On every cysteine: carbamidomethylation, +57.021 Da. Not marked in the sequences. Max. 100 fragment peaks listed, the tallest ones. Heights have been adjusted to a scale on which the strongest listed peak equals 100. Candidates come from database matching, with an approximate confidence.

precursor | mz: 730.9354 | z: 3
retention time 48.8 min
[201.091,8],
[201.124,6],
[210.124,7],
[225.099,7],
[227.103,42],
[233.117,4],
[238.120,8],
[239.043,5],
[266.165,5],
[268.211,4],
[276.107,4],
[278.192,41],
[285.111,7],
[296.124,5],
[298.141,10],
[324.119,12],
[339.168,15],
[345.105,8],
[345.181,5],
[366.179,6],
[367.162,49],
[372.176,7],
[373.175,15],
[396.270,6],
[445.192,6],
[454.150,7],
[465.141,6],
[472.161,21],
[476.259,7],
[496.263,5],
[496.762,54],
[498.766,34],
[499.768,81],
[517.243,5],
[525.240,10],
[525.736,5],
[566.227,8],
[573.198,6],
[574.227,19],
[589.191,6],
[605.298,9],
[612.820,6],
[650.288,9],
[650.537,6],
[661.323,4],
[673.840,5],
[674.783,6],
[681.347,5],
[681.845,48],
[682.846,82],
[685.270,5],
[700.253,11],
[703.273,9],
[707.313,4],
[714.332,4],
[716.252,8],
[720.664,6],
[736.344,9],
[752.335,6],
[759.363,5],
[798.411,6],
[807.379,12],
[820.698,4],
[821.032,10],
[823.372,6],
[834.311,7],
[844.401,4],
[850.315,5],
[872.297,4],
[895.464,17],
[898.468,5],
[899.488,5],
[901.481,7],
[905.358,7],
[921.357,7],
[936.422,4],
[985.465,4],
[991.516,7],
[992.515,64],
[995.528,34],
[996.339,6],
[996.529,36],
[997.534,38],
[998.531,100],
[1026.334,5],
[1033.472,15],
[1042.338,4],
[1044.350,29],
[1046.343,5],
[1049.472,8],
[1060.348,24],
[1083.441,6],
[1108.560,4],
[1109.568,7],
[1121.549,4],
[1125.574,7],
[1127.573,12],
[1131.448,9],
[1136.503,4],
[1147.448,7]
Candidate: HSCSPM[Oxidation]GDGDPEAMEES[Phospho]PR[Label:13C(6)]
Conf.: very strong, 99%
Close rivals: n/a
Mods: oxidation on M6, phosphorylation on S17 and a heavy SILAC label on R19
Formula: C75[13C]6H126N25O38PS3
Calculated monoisotopic mass: 2189.7797 Da
Precursor error: +2.1 ppm
Intensity explained: 19%
Bonds covered: 11 of 18
Protein: Ubiquitin carboxyl-terminal hydrolase 36 (USP36, Q9P275)
Protein's organism: Homo sapiens
Measured neutral mass: 2189.784 Da
Fragment ions: 278.19 y2; 445.19 y3; 574.23 y4; 703.27 y5; 834.31 y6; 905.36 y7; 1131.45 y9; 566.23 y9^2; 225.10 b2; 472.16 b4; 285.11 b5^2; 716.25 b6; 1060.35 b10; 476.26 y4-98; 605.30 y5-98; 685.27 y5-18; 736.34 y6-98; 807.38 y7-98; 936.42 y8-98; 1033.47 y9-98; 517.24 y9-98^2; 454.15 b4-18; 276.11 b5-18^2; 1042.34 b10-18

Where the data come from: Organism of origin: Homo sapiens. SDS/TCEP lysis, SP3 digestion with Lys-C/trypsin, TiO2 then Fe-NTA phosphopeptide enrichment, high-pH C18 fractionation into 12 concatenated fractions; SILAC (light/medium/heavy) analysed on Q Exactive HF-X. Sample details: strain: Jurkat (CD22BBz CAR clone) co-incubated with NALM6; material: cells; time: 15 min co-incubation; extract: phosphopeptides (TiO2 and Fe-NTA enrichment); fraction: high pH fraction 6. Cleavage enzyme: trypsin. Instrument: Q Exactive HF-X, HCD.